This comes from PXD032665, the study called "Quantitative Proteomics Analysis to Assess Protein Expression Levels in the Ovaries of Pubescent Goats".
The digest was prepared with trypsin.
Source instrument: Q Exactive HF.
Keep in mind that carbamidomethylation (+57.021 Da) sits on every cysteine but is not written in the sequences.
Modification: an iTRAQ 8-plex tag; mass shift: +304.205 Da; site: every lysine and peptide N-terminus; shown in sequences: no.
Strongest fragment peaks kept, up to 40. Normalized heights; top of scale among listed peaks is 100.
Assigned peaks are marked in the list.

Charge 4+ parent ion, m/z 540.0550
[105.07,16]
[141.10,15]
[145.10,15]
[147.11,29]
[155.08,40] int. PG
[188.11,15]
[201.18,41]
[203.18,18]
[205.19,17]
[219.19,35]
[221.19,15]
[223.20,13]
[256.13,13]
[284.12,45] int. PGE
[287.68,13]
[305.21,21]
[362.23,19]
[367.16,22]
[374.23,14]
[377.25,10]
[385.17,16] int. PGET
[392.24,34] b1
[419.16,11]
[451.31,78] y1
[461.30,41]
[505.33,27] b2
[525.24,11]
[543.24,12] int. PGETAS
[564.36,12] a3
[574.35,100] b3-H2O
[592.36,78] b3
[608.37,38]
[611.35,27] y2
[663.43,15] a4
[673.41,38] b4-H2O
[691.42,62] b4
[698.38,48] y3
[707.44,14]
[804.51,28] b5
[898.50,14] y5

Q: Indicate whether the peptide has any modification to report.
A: No modification to report.

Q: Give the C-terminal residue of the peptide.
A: Lysine (K)

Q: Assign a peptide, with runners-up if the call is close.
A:
1. SLSVIPGETASISCK: 0.99

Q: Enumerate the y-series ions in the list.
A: y1, y2, y3 and y5.